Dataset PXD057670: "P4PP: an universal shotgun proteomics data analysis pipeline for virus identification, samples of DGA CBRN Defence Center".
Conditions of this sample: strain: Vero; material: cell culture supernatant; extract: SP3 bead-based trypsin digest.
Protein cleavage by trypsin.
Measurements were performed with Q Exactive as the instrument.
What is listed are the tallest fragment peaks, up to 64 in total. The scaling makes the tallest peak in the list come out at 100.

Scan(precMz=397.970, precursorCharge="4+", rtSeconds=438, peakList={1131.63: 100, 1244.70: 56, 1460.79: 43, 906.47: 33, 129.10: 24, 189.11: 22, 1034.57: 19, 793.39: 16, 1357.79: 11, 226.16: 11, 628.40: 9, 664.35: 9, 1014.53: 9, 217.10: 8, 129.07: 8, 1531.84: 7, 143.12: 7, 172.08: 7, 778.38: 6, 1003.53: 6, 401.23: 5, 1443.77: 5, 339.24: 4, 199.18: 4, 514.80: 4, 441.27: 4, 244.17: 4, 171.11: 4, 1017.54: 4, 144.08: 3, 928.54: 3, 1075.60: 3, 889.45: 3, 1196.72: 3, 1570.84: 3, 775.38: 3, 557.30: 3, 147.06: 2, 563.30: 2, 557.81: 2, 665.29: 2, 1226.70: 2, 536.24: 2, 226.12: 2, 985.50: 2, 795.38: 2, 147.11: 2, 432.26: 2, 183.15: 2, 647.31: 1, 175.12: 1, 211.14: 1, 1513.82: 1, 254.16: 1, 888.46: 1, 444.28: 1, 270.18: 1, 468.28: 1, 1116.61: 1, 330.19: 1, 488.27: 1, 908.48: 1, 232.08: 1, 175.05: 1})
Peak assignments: 147.11 = y1 | 432.26 = y3 | 563.30 = y4 | 664.35 = y5 | 793.39 = y6 | 906.47 = y7 | 1034.57 = y8 | 1131.63 = y9 | 1244.70 = y10 | 1357.79 = y11 | 1460.79 = y12 | 1531.84 = y13 | 129.07 = b2 | 232.08 = b3 | 129.10 = y1-18 | 775.38 = y6-18 | 888.46 = y7-18 | 889.45 = y7-17 | 1017.54 = y8-17 | 1226.70 = y10-18 | 1443.77 = y12-17 | 1513.82 = y13-18 | 147.06 = internal AC-28 | 175.05 = internal AC | 183.15 = internal LP-28 | 189.11 = internal CL-28 | 211.14 = internal LP | 217.10 = internal CL | 226.16 = internal PK | 330.19 = internal CLL | 339.24 = internal LPK | 468.28 = internal PKIE
Suggested sequence: GACLLPKIETMREK (confidence 99%)
Elemental formula: C68H121N19O20S2
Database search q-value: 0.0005
From protein: Albumin (ALB, P02769)
Protein positions: 198-211
Observed mass: 1587.851 Da